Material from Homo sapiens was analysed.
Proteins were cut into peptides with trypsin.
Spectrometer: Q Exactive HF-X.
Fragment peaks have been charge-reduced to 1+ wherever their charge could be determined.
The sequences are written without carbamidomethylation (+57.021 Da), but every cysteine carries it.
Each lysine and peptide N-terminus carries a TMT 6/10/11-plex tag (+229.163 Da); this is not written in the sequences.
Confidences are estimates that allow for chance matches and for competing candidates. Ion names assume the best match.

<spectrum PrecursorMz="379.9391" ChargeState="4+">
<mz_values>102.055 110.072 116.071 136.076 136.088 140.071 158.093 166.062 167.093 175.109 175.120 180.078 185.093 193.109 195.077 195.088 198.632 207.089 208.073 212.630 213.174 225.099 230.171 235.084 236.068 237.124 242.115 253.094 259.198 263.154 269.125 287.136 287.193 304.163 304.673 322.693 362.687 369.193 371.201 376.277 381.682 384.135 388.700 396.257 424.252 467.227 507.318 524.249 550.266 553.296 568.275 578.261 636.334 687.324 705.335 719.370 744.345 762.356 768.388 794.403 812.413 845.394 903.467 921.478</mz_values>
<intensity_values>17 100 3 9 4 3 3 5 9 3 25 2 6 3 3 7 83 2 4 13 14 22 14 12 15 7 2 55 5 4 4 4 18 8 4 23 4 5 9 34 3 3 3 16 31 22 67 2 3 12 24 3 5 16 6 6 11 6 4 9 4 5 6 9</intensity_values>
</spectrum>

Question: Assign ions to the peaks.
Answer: 175.120 is y1, 304.163 is y2, 467.227 is y3, 568.275 is y4, 705.335 is y5, 762.356 is y6, 381.682 is y6(2+), 287.193 is b1, 424.252 is b2, 212.630 is b2(2+), 553.296 is b3, 812.413 is b6, 158.093 is y1-17, 287.136 is y2-17, 550.266 is y4-18, 687.324 is y5-18, 744.345 is y6-18, 845.394 is y7-18, 636.334 is b4-18, 369.193 is b5-18(2+), 794.403 is b6-18, 259.198 is a1, 396.257 is a2, 167.093 is int. GH-28, 195.088 is int. GH, 102.055 is immonium E, 110.072 is immonium H, 136.076 is immonium Y, 230.171 is cleaved tag

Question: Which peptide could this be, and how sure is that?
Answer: GHETTGHTYER - confident, 99%

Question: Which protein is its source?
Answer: Uncharacterized protein C11orf52 (C11orf52, Q96A22), residues 45 to 55.